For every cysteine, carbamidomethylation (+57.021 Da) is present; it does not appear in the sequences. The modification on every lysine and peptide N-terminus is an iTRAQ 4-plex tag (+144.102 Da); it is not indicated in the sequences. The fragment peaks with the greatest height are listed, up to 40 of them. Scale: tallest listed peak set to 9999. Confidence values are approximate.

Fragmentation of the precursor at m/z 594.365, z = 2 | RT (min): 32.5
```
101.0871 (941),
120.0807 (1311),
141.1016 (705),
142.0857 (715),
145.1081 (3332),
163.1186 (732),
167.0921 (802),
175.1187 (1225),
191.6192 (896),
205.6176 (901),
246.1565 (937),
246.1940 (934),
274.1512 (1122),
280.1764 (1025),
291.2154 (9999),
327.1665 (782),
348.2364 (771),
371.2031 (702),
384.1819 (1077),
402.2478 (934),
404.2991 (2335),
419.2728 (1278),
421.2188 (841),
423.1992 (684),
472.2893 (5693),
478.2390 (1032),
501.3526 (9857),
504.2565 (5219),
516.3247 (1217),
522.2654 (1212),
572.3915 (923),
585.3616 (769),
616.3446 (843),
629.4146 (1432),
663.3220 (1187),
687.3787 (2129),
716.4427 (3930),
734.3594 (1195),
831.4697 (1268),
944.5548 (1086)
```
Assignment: VLDSGAPIK (very high, 99%)
Calculated monoisotopic mass: 1186.7165 Da
Cleavages seen: 8 of 8
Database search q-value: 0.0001
From protein: ATP synthase F(1) complex subunit beta, mitochondrial (ATP5F1B, P06576)
Neutral mass: 1186.715 Da
Peaks accounted for: 291.22 y1; 404.30 y2; 501.35 y3; 572.39 y4; 629.41 y5; 716.44 y6; 831.47 y7; 944.55 y8; 472.29 b3; 616.34 b5; 687.38 b6; 585.36 precursor-H2O++; 145.11 intact tag

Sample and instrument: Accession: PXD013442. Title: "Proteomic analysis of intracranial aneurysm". The specimen is from Homo sapiens. The sample: material: brain vessel tissue; groups in itraq mix: control and three intracranial aneurysm subgroups (pooled). The sample was digested using trypsin. Tandem mass spectra were obtained on LTQ Orbitrap by means of HCD fragmentation.